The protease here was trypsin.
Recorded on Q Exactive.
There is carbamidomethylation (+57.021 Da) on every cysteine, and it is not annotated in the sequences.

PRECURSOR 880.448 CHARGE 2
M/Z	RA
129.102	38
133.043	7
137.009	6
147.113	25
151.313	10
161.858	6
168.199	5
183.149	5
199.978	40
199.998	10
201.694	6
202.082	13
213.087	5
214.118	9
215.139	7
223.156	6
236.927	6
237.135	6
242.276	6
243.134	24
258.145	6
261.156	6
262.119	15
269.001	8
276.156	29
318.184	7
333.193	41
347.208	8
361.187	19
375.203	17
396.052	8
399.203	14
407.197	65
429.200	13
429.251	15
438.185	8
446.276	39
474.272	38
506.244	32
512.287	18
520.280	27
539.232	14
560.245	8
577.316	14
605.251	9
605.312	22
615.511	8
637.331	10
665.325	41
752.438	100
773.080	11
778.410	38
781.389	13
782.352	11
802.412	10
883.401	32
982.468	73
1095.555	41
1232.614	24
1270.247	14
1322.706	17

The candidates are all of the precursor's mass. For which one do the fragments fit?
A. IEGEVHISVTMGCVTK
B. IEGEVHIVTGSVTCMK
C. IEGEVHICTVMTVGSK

Selected: B, IEGEVHIVTGSVTCMK. How many b and y ions match? 8 for A, 13 for B and 8 for C.

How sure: 90%
Peak assignments: y1 (147.113); y3 (438.185); y4 (539.232); y7 (782.352); y8 (883.401); y9 (982.468); y10 (1095.555); y11 (1232.614); b2 (243.134); b4 (429.200); b6 (665.325); b7 (778.410); b13 (1322.706); y1-H2O (129.102); a2 (215.139); a6 (637.331); internal VTG (258.145); imm C(cam) (133.043)